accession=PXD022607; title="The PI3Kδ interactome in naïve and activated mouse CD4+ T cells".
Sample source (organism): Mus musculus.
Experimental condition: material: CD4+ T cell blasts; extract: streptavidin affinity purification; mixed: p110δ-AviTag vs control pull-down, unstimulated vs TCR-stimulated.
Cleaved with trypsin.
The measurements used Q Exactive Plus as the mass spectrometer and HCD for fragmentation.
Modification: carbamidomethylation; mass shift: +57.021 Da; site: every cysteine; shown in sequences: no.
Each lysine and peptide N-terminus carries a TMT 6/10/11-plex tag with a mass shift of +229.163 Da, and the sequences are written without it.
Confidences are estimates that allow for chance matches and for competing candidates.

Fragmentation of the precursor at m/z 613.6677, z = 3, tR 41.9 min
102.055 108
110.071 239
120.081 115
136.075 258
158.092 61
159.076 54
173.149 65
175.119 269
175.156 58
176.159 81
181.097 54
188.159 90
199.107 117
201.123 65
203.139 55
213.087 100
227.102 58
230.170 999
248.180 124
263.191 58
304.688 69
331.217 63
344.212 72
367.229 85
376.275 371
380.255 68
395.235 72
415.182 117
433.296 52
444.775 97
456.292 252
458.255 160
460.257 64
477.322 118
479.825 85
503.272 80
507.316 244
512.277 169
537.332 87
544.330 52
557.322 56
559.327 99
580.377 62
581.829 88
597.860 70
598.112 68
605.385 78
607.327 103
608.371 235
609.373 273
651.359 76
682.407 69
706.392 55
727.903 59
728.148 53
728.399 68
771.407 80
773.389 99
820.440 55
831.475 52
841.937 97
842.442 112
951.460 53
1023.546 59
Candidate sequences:
- TEFVGGSTPEQTK: almost certain, 99%
Chemical formula: C75[13C]8H133N17[15N]2O27
Error: -0.8 ppm
Matched intensity: 31%
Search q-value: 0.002
Source protein: Autophagy-related protein 2 homolog B (Atg2b, Q80XK6)
Protein positions: 790-802
Taxon: Mus musculus
Precursor neutral mass: 1837.981 Da
Residues the ladder does not order: S7-T8, P9-E10
Peak labels:
E immonium 102.055
F immonium 120.081
whole tag 230.170
b1 331.217
y1 376.275
y6-NH3^2+ 458.255
b2 460.257
y2 477.322
y3 605.385
b3 607.327
b4 706.392
b6 820.440
y5 831.475